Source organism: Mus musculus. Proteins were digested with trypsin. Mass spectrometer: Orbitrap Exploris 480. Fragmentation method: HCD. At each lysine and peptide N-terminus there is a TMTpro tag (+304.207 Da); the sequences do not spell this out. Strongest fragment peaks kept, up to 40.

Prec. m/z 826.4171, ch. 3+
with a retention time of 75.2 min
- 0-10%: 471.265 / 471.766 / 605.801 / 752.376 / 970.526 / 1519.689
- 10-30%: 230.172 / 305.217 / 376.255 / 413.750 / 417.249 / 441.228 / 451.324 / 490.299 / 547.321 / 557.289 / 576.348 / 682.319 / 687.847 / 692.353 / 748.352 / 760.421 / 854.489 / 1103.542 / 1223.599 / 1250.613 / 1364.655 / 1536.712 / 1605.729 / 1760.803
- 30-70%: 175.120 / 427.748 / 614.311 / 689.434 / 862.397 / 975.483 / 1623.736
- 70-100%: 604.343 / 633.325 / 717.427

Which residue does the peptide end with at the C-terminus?
It is arginine (R).

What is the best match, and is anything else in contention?
ANNLHSGDNFQLNDSEIER
Probability correct: 90%
Alternatives: none

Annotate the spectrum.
{"175.120": "y1", "417.249": "y3", "633.325": "y5", "748.352": "y6", "862.397": "y7", "975.483": "y8", "1103.542": "y9", "1250.613": "y10", "1364.655": "y11", "1536.712": "y13", "1623.736": "y14", "1760.803": "y15", "376.255": "b1", "490.299": "b2", "604.343": "b3", "717.427": "b4", "854.489": "b5", "427.748": "b5(2+)", "471.265": "b6(2+)", "557.289": "b8(2+)", "614.311": "b9(2+)", "687.847": "b10(2+)", "1519.689": "y13-17", "1605.729": "y14-18", "605.801": "b9-17(2+)", "576.348": "a3", "689.434": "a4", "305.217": "whole tag", "471.766": "b6(2+) M+1"}

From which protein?
Oxysterol-binding protein-related protein 8 (Osbpl8, B9EJ86), residues 300 to 318.

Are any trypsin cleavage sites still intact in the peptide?
Missed cleavages: none.

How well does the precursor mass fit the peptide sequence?
The error is +15.8 ppm, given a calculated m/z of 826.4041.